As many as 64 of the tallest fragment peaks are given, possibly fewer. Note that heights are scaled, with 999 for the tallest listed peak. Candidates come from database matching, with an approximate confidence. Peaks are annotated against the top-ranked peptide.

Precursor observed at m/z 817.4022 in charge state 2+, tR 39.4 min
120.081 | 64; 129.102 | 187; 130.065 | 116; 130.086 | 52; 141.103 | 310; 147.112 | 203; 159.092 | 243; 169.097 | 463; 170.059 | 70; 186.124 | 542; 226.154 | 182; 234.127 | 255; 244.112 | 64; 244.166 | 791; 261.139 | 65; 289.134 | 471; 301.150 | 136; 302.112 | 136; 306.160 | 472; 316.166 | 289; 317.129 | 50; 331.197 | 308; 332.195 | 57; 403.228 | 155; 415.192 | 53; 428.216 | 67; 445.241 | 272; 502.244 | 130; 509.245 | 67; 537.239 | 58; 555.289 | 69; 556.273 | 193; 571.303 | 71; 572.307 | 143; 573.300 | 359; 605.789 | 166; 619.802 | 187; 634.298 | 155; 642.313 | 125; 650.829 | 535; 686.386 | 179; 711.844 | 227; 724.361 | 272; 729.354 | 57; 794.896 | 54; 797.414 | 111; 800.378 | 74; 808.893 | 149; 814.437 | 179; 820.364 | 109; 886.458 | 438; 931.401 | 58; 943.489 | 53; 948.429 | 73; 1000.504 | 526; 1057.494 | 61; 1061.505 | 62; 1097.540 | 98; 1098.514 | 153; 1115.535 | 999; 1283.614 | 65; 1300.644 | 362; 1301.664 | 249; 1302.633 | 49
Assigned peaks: y1 147.112, y2 244.166, y3 331.197, y4 445.241, y5 573.300, y6 686.386, y7 814.437, y8 943.489, y9 1000.504, y10 1115.535, y11 1300.644, y11++ 650.829, y12++ 724.361, b4 634.298, b6 820.364, b7 948.429, b8 1061.505, y1-H2O 129.102, y1-NH3 130.086, y2-H2O 226.154, y4-NH3 428.216, y5-H2O 555.289, y5-NH3 556.273, y7-NH3 797.414, y10-NH3 1098.514, y11-NH3 1283.614, y11-NH3++ 642.313, b3-NH3 502.244, b7-NH3 931.401, a2 306.160, precursor-NH3++ 808.893, internal-K(+57.02)D 301.150, imm(F) 120.081, imm(W) 159.092
First choice: WFK(+57.02)DGEQIQNSPK, 0.90
PTMs: carbamidomethylation on K3
Molecular formula: C73H108N20O23
Calculated mass: 1632.7896 Da
Precursor mass error: +0.1 ppm
Source protein: Stretchin-Mlck, isoform R (Strn-Mlck, A1ZA73)
Measured neutral mass: 1632.790 Da
Residues the ladder does not order: none

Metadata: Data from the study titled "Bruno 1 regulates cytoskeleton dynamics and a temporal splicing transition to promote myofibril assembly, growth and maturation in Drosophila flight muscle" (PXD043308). The sample is from Drosophila melanogaster. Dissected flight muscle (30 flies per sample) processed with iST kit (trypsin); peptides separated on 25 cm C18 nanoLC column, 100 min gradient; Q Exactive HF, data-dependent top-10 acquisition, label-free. Sample details: material: flight muscle. Protease used: trypsin. The instrument was Q Exactive HF, and the fragmentation method was HCD.